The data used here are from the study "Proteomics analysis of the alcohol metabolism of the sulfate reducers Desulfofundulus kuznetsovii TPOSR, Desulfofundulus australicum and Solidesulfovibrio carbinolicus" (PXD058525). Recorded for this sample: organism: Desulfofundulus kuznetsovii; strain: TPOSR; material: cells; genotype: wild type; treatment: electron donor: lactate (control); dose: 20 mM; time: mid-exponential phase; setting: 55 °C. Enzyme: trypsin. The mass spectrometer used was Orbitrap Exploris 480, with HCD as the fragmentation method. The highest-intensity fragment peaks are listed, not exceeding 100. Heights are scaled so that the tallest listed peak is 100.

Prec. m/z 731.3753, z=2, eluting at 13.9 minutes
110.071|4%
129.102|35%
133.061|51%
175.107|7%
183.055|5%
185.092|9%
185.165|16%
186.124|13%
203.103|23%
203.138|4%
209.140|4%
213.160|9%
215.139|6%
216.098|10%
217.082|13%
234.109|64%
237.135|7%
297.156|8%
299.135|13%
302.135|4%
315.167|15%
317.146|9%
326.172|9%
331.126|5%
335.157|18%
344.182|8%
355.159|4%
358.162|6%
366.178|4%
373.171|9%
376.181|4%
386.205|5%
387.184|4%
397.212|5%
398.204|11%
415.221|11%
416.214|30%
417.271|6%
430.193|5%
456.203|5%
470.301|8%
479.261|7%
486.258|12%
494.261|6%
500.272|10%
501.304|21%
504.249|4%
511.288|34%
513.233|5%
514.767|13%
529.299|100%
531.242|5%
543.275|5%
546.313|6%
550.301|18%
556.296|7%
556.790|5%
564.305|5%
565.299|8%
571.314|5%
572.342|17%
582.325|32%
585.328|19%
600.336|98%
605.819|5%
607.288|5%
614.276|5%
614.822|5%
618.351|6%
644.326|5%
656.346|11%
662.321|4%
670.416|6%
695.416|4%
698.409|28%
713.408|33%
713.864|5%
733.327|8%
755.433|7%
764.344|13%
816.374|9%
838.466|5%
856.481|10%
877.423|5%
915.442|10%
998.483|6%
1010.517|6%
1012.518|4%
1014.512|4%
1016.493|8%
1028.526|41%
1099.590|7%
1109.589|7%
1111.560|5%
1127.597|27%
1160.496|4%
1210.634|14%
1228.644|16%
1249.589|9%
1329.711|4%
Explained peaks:
* 133.061 = y1
* 234.109 = y2
* 335.157 = y3
* 764.344 = y8
* 877.423 = y9
* 1249.589 = y12
* 213.160 = b2
* 470.301 = b4
* 585.328 = b5
* 698.409 = b6
* 755.433 = b7
* 856.481 = b8
* 1028.526 = b10
* 514.767 = b10++
* 1127.597 = b11
* 564.305 = b11++
* 1228.644 = b12
* 614.822 = b12++
* 216.098 = y2-H2O
* 217.082 = y2-NH3
* 317.146 = y3-H2O
* 416.214 = y4-H2O
* 531.242 = y5-H2O
* 838.466 = b8-H2O
* 1010.517 = b10-H2O
* 1109.589 = b11-H2O
* 1210.634 = b12-H2O
* 605.819 = b12-H2O++
* 656.346 = b13-H2O++
* 185.165 = a2
* 670.416 = a6
* 331.126 = internal-GTGD
* 355.159 = internal-KED-H2O
* 358.162 = internal-EDI
* 373.171 = internal-KED
* 486.258 = internal-LKED
Peptide: VLKEDIGTGDVTTN (high, 99%)
Mods: none
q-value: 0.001
Neutral mass: 1460.736 Da
Cleavage: one end was not made by the enzyme
Residues whose order the peaks leave open: V1-L2, K3-E4, G9-D10